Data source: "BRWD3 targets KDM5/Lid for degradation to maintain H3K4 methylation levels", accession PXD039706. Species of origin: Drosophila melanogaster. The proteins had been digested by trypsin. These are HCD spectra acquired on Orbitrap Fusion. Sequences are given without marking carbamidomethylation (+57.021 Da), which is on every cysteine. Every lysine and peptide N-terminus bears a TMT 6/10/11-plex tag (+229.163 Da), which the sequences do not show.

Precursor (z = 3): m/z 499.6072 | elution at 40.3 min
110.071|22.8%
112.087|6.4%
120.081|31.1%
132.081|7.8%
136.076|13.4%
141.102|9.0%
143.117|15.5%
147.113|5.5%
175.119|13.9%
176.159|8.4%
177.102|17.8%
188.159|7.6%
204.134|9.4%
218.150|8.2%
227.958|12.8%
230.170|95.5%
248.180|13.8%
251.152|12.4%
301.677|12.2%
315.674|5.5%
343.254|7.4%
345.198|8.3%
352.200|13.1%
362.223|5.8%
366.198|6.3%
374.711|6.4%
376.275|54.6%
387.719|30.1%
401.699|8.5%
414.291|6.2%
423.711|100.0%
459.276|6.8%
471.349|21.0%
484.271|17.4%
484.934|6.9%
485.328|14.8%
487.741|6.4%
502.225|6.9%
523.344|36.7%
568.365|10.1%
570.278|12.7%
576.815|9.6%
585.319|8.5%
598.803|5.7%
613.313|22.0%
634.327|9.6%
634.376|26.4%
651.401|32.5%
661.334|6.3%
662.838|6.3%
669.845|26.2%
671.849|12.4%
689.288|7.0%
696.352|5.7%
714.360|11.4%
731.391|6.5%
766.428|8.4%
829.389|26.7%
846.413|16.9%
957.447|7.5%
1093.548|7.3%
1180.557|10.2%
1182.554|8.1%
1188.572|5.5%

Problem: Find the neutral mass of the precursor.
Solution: 1495.800 Da, obtained as 3 × (m/z − 1.00728).

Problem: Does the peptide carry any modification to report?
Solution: No modifications to list.

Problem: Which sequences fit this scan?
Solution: {"DRETDQFK": "very high, 99%"}

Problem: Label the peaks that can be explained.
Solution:
376.275,y1
523.344,y2
651.401,y3
766.428,y4
576.815,y7^2+
345.198,b1
251.152,b2^2+
315.674,b3^2+
731.391,b4
366.198,b4^2+
846.413,b5
423.711,b5^2+
487.741,b6^2+
634.376,y3-NH3
374.711,y4-H2O^2+
484.271,b2-NH3
613.313,b3-NH3
714.360,b4-NH3
829.389,b5-NH3
957.447,b6-NH3
502.225,int RETD
112.087,imm(R-NH3)
120.081,imm(F)
230.170,whole tag

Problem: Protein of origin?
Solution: Eukaryotic translation initiation factor 4H (eIF4H1, X2JC79), residues 62 to 69 (not unique: other genes encoding it, 2).

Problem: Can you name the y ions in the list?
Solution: y1, y2, y3, y4 and y7.